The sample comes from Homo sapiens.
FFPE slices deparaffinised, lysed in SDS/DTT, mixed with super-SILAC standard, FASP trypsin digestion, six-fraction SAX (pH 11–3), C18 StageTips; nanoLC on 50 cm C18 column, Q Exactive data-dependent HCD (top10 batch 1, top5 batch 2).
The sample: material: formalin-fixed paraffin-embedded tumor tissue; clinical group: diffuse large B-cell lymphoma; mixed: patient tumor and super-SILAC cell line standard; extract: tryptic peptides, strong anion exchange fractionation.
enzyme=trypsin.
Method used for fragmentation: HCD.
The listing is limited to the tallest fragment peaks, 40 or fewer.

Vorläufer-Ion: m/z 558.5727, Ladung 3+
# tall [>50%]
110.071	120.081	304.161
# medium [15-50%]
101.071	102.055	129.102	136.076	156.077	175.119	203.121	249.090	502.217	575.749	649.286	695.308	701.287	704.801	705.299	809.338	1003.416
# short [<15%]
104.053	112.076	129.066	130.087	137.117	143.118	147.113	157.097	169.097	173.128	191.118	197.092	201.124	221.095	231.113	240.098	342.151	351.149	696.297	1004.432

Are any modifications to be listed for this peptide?
Yes, the following: oxidation on M1.

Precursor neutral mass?
By the relation M = (m/z − 1.00728) × 3, M is 1672.696 Da.

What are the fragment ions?
101.07 -> Imm-Q; 102.06 -> Imm-E; 104.05 -> Imm-M; 110.07 -> Imm-H; 120.08 -> Imm-F; 175.12 -> y1; 221.10 -> a2; 249.09 -> b2; 304.16 -> y2; 502.22 -> y8^2; 575.75 -> y9^2; 649.29 -> y10^2; 695.31 -> y5; 704.80 -> y11-NH3^2; 705.30 -> y11-NH3^2 isotope; 809.34 -> y6; 1003.42 -> y8

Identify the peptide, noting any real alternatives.
M(ox)TQFFGHNFEDER
Conf.: very high

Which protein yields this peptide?
DmX-like protein 1 (DMXL1, Q9Y485), residues 1664 to 1676.

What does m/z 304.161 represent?
m/z 304.161 corresponds to y2, i.e. the last 2 residues (ER), charge 1+.

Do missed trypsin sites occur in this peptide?
Zero missed sites.

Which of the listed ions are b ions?
b2.